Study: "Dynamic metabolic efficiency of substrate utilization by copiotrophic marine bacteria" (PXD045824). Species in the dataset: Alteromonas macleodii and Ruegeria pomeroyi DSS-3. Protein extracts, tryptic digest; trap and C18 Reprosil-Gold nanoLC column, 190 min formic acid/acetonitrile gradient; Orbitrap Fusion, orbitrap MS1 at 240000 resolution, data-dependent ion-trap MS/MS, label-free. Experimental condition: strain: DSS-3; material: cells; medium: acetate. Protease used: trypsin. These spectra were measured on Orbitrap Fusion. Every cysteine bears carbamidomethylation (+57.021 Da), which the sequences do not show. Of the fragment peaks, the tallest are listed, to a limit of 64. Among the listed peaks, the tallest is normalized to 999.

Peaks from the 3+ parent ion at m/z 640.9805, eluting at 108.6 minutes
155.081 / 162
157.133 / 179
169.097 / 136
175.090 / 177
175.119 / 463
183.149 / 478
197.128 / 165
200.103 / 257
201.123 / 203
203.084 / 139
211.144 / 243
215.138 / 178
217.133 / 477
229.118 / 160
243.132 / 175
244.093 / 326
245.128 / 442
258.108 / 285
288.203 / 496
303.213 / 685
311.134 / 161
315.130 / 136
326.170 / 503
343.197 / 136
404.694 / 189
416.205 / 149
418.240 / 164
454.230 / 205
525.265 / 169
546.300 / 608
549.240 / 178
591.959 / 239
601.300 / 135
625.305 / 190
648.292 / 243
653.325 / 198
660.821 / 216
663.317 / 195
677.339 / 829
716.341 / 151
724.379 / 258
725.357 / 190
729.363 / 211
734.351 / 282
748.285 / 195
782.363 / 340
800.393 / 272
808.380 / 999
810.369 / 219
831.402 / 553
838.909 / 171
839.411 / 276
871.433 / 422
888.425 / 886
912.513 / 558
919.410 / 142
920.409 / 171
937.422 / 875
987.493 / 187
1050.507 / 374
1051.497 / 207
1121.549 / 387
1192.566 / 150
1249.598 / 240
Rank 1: FPLDQAGAALEMMQDRK
How sure: 99%
Modifications: none
Taxon: Ruegeria pomeroyi
Neutral mass: 1919.920 Da
Order not fixed by the main ion series: D4-Q5, R16-K17
Peaks accounted for:
303.213 y2
418.240 y3
546.300 y4
677.339 y5
808.380 y6
404.694 y6 2+
937.422 y7
1050.507 y8
1121.549 y9
1249.598 y11
625.305 y11 2+
660.821 y12 2+
782.363 y14 2+
838.909 y15 2+
591.959 y16 3+
245.128 b2
601.300 b5
729.363 b7
800.393 b8
871.433 b9
919.410 y7-H2O
716.341 y13-NH3 2+
217.133 a2
183.149 internal PL-CO
200.103 internal QA
201.123 internal LD-CO
211.144 internal PL
215.138 internal LE-CO
229.118 internal LD
243.132 internal LE
244.093 internal DQ
315.130 internal DQA
326.170 internal PLD
454.230 internal PLDQ
525.265 internal PLDQA
839.411 y15 2+ iso1